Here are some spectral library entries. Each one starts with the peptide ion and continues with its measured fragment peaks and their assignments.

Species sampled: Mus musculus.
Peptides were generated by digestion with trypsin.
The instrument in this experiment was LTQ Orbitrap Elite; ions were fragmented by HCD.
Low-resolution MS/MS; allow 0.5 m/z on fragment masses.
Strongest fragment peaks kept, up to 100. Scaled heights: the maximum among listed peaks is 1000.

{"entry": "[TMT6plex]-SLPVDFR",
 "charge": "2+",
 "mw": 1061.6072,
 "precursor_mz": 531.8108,
 "ms2": [[120.08,413,"imm F"],[158.09,156,"y1-NH3"],[168.49,156],[175.12,327,"y1"],[230.17,358],[317.21,301,"b1"],[322.19,1000,"y2"],[430.30,476,"b2"],[616.33,225,"y5-NH3"],[741.47,312,"b5"],[754.55,192],[844.53,230]]}
Match confidence: almost certain, 99%

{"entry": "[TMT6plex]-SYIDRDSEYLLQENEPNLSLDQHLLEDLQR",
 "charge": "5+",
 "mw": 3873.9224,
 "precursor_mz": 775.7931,
 "ms2": [[101.07,162],[102.05,201],[110.07,139,"imm H"],[110.32,96],[136.07,281,"imm Y"],[167.08,175],[170.38,103],[173.13,152],[175.12,145,"y1"],[201.12,115],[212.10,456],[218.62,111],[226.08,115],[230.11,109],[244.09,229],[316.61,116],[323.14,197],[394.21,117],[416.27,317,"y3"],[531.30,178,"y4"],[598.29,499,"b8(2+)"],[598.81,354],[660.36,267,"y5"],[665.85,384],[679.85,870,"b9(2+)"],[680.35,496],[680.86,202],[722.40,467],[722.90,227],[736.40,1000,"b10(2+)"],[736.90,722],[744.46,180],[773.45,458,"y6"],[778.94,229],[792.94,329,"b11(2+)"],[793.45,293],[842.98,194],[856.98,362,"b12(2+)"],[857.49,283],[886.55,414,"y7"],[887.56,186,"y7 M+1"],[896.53,161],[921.51,265,"b13(2+)"],[922.01,151],[978.54,223,"b14(2+)"],[1023.62,256,"y8"],[1266.73,218,"y10"],[1267.73,212,"y10 M+1"],[1466.90,202,"y12"],[1939.74,160],[1943.38,161]]}
Match confidence: almost certain, 99%